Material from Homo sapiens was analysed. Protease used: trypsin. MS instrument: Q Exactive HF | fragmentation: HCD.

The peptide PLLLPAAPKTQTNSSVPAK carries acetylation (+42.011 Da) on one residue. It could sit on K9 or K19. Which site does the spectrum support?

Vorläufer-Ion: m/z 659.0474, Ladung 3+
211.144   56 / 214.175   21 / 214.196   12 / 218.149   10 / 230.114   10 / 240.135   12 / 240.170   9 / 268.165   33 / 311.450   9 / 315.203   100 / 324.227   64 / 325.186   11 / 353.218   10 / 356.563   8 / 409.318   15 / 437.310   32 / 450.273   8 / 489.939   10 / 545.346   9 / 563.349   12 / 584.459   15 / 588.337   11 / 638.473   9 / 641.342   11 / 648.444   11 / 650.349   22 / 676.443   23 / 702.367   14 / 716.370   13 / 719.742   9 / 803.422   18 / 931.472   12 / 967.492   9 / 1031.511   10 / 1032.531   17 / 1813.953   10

K9 is the site: PLLLPAAPK[Acetyl]TQTNSSVPAK. For y3 at 315.203, y8 at 803.422 and y10 at 1032.531, K9 gives a match and placement on K19 gives none.

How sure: confident
Fragment assignments: b2 = 211.144, y2 = 218.149, TQ internal = 230.114, PAA internal = 240.135, PK[Acetyl]-CO internal = 240.170, PK[Acetyl] internal = 268.165, y3 = 315.203, b3 = 324.227, LPAA internal = 353.218, a4 = 409.318, b4 = 437.310, y6 = 588.337, y12-H2O(2+) = 641.342, a7 = 648.444, y12(2+) = 650.349, b7 = 676.443, y7 = 702.367, y8 = 803.422, y9 = 931.472, y10 = 1032.531